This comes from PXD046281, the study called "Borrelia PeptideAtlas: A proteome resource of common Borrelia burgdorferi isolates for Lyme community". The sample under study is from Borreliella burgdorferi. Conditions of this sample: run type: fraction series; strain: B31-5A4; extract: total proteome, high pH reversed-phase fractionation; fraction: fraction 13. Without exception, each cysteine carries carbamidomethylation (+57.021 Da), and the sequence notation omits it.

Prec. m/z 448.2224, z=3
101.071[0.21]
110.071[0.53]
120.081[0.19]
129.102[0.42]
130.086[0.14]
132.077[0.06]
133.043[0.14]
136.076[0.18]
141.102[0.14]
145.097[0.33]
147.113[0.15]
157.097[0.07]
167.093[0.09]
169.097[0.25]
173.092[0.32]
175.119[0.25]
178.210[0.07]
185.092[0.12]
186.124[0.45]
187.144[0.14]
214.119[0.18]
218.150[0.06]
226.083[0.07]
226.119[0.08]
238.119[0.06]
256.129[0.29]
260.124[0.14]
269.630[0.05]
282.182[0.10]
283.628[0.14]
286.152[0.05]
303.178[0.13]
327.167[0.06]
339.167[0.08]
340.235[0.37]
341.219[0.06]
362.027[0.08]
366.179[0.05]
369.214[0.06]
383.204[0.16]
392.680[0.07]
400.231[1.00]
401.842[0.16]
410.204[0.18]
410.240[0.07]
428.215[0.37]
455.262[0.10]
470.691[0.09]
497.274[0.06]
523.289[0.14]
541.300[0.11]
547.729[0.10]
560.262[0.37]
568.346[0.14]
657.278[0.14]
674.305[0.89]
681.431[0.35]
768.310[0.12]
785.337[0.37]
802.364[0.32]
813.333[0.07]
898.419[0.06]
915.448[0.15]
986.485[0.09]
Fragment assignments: 175.119 is y1 +R | 303.178 is y2 +Q | 400.231 is y3 +P | 560.262 is y4 +C | 674.305 is y5 +N | 802.364 is y6 +Q | 915.448 is y7 +L | 986.485 is y8 +A | 173.092 is b2 +TA | 260.124 is b3 +S | 428.215 is b5 +PA | 541.300 is b6 +L | 286.152 is y2-NH3 | 383.204 is y3-NH3 | 657.278 is y5-NH3 | 785.337 is y6-NH3 | 898.419 is y7-NH3 | 339.167 is b4-H2O | 410.204 is b5-H2O | 523.289 is b6-H2O | 145.097 is a2 | 141.102 is int(PA-CO) | 157.097 is int(SP-CO) | 169.097 is int(PA) | 185.092 is int(SP) | 226.119 is int(PQ) | 238.119 is int(ASP-H2O) | 256.129 is int(ASP) | 282.182 is int(PAL) | 327.167 is int(ASPA) | 369.214 is int(SPAL) | 410.240 is int(PALQ) | 101.071 is Q immonium | 133.043 is C(cam) immonium
Putative peptide: TASPALQNCPQR
Match probability: 0.99
PTMs: only the fixed ones
Precursor mass error: -0.4 ppm
Matched intensity: 61%
Backbone bonds with an ion: 10 of 11
Order taken from the database: T1-A2